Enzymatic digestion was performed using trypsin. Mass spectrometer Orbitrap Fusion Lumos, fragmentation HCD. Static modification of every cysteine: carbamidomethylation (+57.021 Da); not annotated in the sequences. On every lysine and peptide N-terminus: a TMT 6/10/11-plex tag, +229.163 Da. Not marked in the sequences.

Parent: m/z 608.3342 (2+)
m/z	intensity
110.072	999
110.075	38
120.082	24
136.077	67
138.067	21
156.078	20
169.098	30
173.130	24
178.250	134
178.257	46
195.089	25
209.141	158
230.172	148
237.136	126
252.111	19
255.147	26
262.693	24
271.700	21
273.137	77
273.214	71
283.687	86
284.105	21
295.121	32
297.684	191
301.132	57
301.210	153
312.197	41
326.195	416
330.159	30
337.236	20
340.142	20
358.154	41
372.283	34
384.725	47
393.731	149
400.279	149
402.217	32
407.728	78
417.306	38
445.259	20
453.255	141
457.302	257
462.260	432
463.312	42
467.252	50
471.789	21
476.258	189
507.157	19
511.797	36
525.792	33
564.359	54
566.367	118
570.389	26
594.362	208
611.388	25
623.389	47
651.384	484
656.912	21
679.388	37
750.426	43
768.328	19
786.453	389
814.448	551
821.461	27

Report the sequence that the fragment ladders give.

Converting the precursor at m/z 608.3342 (2+) to neutral mass gives 1214.654 Da.

b ions read from the N-terminal end; the starting point is a proton (1.007):
b1 301.210: +300.203 = A with the terminal +229.16
b2 400.279: +99.069 = V
b3 457.302: +57.023 = G
b4 594.362: +137.060 = H
b5 651.384: +57.022 = G
b6 814.448: +163.064 = Y
Subtract the last b ion from the whole peptide (MH+, less water): 383.20 = residues not identified by this step

These singly charged ions give only part of the sequence: AVGHGY{383.20}.

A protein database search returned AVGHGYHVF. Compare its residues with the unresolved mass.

Gap 383.20 -> HVF (383.196)
The peptide's calculated mass is 1214.640 Da.

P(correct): 99%
Matched peaks: 110.072 = imm(H), 120.082 = imm(F), 136.077 = imm(Y), 195.089 = int. GH, 209.141 = int. HV-CO, 230.172 = whole tag, 237.136 = int. HV, 252.111 = int. GHG, 273.137 = int. YH-CO, 273.214 = a1, 297.684 = b4 2+, 301.132 = int. YH, 301.210 = b1, 326.195 = b5 2+, 358.154 = int. HGY, 372.283 = a2, 400.279 = b2, 402.217 = y3, 407.728 = b6 2+, 457.302 = b3, 467.252 = b7-H2O 2+, 476.258 = b7 2+, 525.792 = b8 2+, 566.367 = a4, 594.362 = b4, 623.389 = a5, 651.384 = b5, 786.453 = a6, 814.448 = b6